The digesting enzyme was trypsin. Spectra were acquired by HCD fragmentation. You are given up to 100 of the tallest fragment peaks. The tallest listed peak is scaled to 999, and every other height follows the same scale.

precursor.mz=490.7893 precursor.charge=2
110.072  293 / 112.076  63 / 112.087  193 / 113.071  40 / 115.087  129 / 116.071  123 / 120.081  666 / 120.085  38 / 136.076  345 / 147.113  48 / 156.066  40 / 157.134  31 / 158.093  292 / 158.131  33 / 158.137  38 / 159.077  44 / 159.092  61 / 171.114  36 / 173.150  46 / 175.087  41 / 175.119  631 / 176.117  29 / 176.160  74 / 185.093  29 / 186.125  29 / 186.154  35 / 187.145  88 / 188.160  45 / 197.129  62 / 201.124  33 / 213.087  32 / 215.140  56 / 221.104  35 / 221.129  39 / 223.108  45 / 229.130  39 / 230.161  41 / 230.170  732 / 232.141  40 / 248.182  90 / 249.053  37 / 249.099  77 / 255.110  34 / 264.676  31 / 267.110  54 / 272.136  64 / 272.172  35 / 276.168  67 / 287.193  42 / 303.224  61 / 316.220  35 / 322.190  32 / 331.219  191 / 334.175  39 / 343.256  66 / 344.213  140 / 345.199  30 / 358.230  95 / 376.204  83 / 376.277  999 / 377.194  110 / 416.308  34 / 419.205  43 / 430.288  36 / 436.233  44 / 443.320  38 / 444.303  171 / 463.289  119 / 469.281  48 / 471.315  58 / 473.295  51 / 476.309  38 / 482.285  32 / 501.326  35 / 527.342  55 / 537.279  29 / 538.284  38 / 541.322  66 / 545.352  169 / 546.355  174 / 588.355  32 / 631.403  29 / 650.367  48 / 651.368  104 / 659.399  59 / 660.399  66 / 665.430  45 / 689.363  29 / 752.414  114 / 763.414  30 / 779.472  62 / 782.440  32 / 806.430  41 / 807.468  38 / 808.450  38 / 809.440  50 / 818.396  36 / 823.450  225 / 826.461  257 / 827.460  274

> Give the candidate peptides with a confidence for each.
(tmt)-TLTGGFR, 95%

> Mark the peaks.
112.087 = imm R-NH3 | 120.081 = imm F | 158.093 = y1-NH3 | 175.119 = y1 | 230.170 = tag ion | 303.224 = a1 | 322.190 = y2 | 331.219 = b1 | 416.308 = a2 | 419.205 = y4-NH3 | 436.233 = y4 | 444.303 = b2 | 482.285 = precursor-NH3²⁺ | 527.342 = b3-H2O | 537.279 = y5 | 545.352 = b3 | 631.403 = a5 | 650.367 = y6 | 659.399 = b5

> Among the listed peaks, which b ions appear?
b1, b2, b3 and b5.